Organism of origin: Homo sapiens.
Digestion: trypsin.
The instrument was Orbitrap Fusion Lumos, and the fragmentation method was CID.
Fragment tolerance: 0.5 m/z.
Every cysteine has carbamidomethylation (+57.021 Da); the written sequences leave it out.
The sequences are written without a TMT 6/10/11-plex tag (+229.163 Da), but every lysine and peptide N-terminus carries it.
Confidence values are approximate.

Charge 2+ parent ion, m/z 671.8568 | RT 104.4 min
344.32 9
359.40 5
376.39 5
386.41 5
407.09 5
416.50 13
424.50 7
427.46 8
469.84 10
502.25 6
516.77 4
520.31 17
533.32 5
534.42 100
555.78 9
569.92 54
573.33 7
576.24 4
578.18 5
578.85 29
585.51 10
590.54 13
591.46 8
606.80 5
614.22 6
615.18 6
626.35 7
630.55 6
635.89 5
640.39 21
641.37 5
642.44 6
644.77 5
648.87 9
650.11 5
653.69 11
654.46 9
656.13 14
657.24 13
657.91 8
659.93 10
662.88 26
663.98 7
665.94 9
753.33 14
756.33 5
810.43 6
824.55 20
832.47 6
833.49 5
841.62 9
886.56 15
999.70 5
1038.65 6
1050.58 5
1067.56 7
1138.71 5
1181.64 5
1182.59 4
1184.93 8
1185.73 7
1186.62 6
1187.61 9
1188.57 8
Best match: RFGPPGPEAW
Confidence: 99%
Alternatives: nothing close
Mods: only the fixed ones
Chemical formula: C61[13C]4H92N15[15N]O15
Precursor mass error: -3.1 ppm
Share of listed intensity explained: 44%
Protein: DNA polymerase delta catalytic subunit (POLD1, P28340)
Protein's organism: Homo sapiens
Measured neutral mass: 1341.699 Da
Order taken from the database: P5-G6
What each peak is:
b(1) 386.41
b(7)++ 469.84
y(4) 502.25
b(2) 533.32
b(8)++ 534.42
b(9)++ 569.92
b(3)-NH3 573.33
b(3) 590.54
y(6) 656.13
prec-H2O++ 662.88
y(7) 753.33
y(8) 810.43
b(6)-NH3 824.55
b(6) 841.62
b(8)-NH3 1050.58
b(8) 1067.56
b(9) 1138.71